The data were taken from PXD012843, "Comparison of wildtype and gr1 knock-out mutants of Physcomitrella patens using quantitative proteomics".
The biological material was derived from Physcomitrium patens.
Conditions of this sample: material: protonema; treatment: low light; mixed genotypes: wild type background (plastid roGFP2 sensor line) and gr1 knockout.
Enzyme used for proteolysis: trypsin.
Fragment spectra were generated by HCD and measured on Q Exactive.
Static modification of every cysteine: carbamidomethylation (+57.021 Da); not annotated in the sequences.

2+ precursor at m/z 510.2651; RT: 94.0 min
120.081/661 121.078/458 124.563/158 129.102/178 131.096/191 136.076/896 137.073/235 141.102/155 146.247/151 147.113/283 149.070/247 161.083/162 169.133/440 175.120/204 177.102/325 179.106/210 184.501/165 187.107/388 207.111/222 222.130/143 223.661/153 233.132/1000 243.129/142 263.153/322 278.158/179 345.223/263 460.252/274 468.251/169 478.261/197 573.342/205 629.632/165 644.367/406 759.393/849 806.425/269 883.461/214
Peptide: M(ox)IDAIDAVR 99%
Modified residues: oxidation on M1; Chemical formula: C42H74N12O15S; Calculated mass: 1018.5117 Da; Explained intensity: 32%; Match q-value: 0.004; Protein: Chorismate synthase (LOC112289302, A9RTV8); Residues: 266-274; Species: Physcomitrium patens
Fragment annotation: 175.120 (y1), 233.132 (a2), 345.223 (y3), 460.252 (y4), 478.261 (p-CH4SO^2+), 573.342 (y5), 644.367 (y6), 759.393 (y7)